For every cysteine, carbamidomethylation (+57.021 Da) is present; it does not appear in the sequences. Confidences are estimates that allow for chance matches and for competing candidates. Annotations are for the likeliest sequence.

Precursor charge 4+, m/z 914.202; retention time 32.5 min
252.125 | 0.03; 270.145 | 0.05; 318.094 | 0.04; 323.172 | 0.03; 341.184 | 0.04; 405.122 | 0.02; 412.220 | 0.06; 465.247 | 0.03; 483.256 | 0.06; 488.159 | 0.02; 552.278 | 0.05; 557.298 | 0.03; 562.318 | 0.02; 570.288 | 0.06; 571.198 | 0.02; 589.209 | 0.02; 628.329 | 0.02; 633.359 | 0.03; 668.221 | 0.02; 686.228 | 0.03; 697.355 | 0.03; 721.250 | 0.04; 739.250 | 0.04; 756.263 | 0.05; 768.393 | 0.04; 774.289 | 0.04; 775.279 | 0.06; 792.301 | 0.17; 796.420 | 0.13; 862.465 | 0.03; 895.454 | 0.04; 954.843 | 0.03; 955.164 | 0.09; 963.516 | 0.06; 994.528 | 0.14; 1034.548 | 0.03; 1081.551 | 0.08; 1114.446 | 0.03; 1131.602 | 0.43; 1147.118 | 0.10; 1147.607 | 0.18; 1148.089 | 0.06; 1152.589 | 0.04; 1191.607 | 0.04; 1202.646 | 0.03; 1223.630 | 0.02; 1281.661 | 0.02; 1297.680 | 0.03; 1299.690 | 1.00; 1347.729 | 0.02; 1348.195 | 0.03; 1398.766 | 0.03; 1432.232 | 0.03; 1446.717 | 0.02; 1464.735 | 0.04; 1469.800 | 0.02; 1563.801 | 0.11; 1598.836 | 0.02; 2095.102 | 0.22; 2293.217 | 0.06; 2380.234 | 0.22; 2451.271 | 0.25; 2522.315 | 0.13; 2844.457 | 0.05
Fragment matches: y_5 562.318; y_6 633.359; y_8 862.465; y_9 963.516; y_10 1034.548; y_11 1131.602; y_12 1202.646; y_13 1299.690; y_14 1398.766; y_15 1469.800; y_16 1598.836; y_21 2095.102; y_23 2293.217; y_23 2+ 1147.118; y_24 2380.234; y_25 2451.271; y_26 2522.315; y_30 3+ 954.843; b_3 318.094; b_4 405.122; b_8 792.301; y_11-H2O 2+ 557.298; y_13-H2O 1281.661; y_30-H2O 2844.457; b_5-H2O 488.159; b_6-H2O 589.209; b_8-H2O 774.289; b_8-NH3 775.279; int. PAT 270.145; int. APAT 341.184; int. PATAA 412.220; int. PATAAA 483.256; int. PATTQA 570.288
Best match: SDDSTTNAPATAAASPTPAAEKEAVPAPATTQAGETKK
Probability correct: 99%
Formula: C152H249N43O61
Calculated monoisotopic mass: 3652.7704 Da
Explained intensity: 68%
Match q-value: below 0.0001
Order not fixed by the main ion series: S1-D3, T5-A8, P9-A12, P16-T17, P18-K22, T31-Q32, G34-K38

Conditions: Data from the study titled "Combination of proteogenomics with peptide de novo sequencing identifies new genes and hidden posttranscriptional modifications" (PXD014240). The analysed material came from Sordaria macrospora. Cleavage enzyme: trypsin.